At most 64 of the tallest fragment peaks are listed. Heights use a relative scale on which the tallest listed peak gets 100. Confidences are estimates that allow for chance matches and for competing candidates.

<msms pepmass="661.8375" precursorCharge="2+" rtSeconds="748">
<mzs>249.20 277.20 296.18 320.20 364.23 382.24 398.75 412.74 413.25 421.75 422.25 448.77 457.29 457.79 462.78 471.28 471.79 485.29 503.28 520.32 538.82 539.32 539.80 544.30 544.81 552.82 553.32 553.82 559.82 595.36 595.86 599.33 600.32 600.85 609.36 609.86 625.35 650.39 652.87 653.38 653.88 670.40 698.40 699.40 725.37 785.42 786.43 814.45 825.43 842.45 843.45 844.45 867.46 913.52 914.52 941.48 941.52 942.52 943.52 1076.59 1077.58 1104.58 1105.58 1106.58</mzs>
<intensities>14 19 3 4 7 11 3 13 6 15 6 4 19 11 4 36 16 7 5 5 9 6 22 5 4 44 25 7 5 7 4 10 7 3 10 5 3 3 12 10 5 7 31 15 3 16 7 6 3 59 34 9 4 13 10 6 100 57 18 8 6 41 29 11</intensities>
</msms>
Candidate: ARQENVSGVYLS 99%
Modified residues: none; Monoisotopic mass: 1321.6626 Da; Intensity explained: 67%; Bond coverage: 8 of 11; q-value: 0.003; Protein: V-type proton ATPase subunit D (VMA8, P32610); Peptide ends: one end was not made by the enzyme; Order not shown by the fragments: A1-E4
Identified fragments: y3 382.24; y6 625.35; b4 485.29; b5 599.33; b6 698.40; b7 785.42; b8 842.45; b8++ 421.75; b9 941.52; b9++ 471.28; b10 1104.58; b10++ 552.82; b11++ 609.36; y3-H2O 364.23; y5-H2O 520.32; b8-NH3 825.43; a4 457.29; a6 670.40; a8 814.45; a9 913.52; a10 1076.59; precursor-H2O++ 652.87; b6 iso1 699.40; b7 iso1 786.43; b8 iso1 843.45; b9 iso1 942.52; b10 iso1 1105.58

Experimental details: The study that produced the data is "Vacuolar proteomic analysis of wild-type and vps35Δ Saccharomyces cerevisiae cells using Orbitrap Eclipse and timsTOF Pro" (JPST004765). Source species: Saccharomyces cerevisiae. Peptides were produced with trypsin as the protease. Fragment m/z values are accurate only to about 0.5.